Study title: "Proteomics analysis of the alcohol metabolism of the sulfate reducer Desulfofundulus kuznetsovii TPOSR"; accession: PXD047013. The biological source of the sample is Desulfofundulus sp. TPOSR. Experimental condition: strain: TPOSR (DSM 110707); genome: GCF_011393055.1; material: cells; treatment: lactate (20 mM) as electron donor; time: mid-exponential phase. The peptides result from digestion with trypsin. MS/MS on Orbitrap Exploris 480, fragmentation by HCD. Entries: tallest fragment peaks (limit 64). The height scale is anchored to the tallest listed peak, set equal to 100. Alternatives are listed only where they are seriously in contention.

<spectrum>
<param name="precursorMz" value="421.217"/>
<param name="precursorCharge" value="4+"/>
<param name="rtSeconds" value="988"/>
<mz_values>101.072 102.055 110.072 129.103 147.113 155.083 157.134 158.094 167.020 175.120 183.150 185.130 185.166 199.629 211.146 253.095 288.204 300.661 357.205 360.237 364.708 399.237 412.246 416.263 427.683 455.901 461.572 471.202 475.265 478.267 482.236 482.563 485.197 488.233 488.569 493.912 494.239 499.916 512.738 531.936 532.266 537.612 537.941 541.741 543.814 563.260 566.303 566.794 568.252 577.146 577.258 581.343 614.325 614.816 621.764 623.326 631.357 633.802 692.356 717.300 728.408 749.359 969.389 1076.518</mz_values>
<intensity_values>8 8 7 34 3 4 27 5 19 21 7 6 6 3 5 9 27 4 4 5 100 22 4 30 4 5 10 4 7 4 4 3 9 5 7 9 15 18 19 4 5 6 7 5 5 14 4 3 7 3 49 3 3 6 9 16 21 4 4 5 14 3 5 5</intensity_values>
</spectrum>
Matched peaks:
175.12: y1 +R
288.20: y2 +I
416.26: y3 +Q
566.30: y9++
623.33: y10++ +N
461.57: y11+++ +H
499.92: y12+++ +D
537.61: y13+++ +I
185.13: b2 +AI
512.74: b9++
577.26: b10++ +E
633.80: b11++ +L
158.09: y1-NH3
399.24: y3-NH3
614.33: y10-H2O++
614.82: y10-NH3++
568.25: b10-H2O++
157.13: a2
253.10: internal DH
101.07: imm Q
102.06: imm E
110.07: imm H
537.94: y13+++ iso1
Matches:
1. AIDHNMRGEELQIR (prob. 99%)
Modified residues: none | Formula: C69H116N24O23S | Share of listed intensity explained: 45% | Bond coverage: 10 of 13 | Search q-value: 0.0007 | From protein: 4Fe-4S dicluster domain-containing protein (SAMN02745219_03545, A0A1M6MWH4)